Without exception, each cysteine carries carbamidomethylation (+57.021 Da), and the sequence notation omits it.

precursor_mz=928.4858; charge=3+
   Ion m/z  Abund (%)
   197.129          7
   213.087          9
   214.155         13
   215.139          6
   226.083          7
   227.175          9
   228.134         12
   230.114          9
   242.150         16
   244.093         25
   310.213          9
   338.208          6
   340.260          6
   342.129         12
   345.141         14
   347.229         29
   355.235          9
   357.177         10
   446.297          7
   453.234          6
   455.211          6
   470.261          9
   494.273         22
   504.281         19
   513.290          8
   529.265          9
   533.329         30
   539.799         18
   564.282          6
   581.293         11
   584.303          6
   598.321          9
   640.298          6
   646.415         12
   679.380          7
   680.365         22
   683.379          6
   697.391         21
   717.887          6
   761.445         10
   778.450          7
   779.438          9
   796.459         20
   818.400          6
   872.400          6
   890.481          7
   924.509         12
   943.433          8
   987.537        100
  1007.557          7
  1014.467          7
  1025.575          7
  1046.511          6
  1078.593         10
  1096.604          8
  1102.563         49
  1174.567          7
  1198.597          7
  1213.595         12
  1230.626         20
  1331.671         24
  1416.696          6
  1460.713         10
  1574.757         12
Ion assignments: {"213.087": "internal-DP", "214.155": "a2", "215.139": "y4-NH3++", "227.175": "internal-LI", "228.134": "internal-QV", "230.114": "internal-QT", "242.150": "b2", "244.093": "internal-DQ", "338.208": "b3-NH3", "342.129": "internal-DPE", "345.141": "internal-NET", "347.229": "y3", "355.235": "b3", "357.177": "internal-IDQ", "446.297": "y4", "453.234": "b4-NH3", "455.211": "internal-PEDI", "470.261": "b4", "494.273": "y9++", "533.329": "y5", "581.293": "b5-NH3", "598.321": "b5", "646.415": "y6", "679.380": "b6-H2O", "680.365": "b6-NH3", "697.391": "b6", "761.445": "y7", "778.450": "b7-H2O", "779.438": "b7-NH3", "796.459": "b7", "890.481": "y8", "924.509": "b8", "987.537": "y9", "1007.557": "b9-H2O", "1025.575": "b9", "1078.593": "b10-H2O", "1096.604": "b10", "1102.563": "y10", "1213.595": "y11-NH3", "1230.626": "y11", "1331.671": "y12", "1460.713": "y13", "1574.757": "y14"}
Candidate sequences:
* QLIDQVVQTALNETQDPEDISVTVK (0.99)
Calculated mass: 2782.4236 Da; Precursor error: +4.3 ppm; Intensity explained: 80%; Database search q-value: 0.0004; Protein match: Clathrin heavy chain (PSYICH_LOCUS11920, A0A9P0GDL2); Position in protein: 976-1000; Taxon: Psylliodes chrysocephalus

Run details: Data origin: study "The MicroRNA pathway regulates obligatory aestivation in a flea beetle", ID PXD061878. The sample comes from Psylliodes chrysocephalus. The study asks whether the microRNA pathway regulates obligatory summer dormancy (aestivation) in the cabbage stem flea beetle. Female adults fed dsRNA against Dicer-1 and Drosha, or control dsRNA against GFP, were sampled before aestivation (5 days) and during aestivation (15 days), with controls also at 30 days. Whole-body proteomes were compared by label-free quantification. Proteins were proteolysed with trypsin. The instrument in this experiment was Q Exactive; ions were fragmented by HCD.